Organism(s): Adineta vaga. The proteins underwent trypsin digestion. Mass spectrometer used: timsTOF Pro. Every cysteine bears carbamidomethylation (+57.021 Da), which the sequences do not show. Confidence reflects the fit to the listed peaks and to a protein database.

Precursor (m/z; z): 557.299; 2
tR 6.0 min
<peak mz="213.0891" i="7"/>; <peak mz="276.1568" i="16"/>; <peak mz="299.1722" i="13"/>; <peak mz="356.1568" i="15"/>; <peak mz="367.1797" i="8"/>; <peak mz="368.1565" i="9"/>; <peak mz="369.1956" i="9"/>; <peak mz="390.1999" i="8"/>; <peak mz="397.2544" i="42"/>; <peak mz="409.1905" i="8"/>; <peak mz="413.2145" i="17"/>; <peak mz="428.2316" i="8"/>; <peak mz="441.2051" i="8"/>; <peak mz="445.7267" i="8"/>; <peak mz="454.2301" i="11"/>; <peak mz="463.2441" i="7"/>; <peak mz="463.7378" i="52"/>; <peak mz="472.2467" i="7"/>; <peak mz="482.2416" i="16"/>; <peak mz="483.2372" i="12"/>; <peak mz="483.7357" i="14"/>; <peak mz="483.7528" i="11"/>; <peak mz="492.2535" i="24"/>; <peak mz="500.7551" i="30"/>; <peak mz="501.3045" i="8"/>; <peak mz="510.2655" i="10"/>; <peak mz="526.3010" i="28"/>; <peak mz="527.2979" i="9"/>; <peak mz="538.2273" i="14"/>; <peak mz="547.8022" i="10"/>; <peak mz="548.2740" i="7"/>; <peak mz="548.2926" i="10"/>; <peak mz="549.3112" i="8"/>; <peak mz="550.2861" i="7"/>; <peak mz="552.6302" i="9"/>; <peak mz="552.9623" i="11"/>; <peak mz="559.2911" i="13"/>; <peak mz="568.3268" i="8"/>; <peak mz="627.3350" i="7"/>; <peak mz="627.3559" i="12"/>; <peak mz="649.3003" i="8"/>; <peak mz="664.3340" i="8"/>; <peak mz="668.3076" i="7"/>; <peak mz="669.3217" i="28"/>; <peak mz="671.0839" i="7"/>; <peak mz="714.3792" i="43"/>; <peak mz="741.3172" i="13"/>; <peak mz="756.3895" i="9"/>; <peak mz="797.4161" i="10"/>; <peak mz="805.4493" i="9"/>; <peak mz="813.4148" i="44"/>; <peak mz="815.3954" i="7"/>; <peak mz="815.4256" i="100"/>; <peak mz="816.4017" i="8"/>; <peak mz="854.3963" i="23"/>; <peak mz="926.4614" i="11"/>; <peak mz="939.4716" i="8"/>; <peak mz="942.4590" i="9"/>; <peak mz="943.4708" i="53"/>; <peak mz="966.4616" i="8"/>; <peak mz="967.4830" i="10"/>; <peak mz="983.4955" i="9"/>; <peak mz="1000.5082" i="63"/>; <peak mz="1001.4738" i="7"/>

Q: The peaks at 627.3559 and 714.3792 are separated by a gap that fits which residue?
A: The two peaks differ by 87.0233; this matches serine (S), residue mass 87.0320.

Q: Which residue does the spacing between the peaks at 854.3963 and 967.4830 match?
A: Measured gap 113.0867 versus residue mass 113.0841: a match to leucine or isoleucine (L/I).

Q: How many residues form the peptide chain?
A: Residues: 10.

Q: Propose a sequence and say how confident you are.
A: IGQTSTEHLK
Conf.: 99%

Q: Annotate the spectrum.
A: 815.43 [y7], 1000.51 [y9], 943.47 [y8], 463.74 [y8-NH3^2+], 714.38 [y6], 397.25 [y3], 500.76 [y9^2+], 526.30 [y4], 854.40 [b8], 299.17 [b3], 627.36 [y5], 926.46 [y8-NH3], 548.29 [prec-H2O^2+], 797.42 [y7-H2O], 967.48 [b9], 983.50 [y9-NH3], 368.16 [int(TEH)], 463.24 [y8-H2O^2+], 472.25 [y8^2+]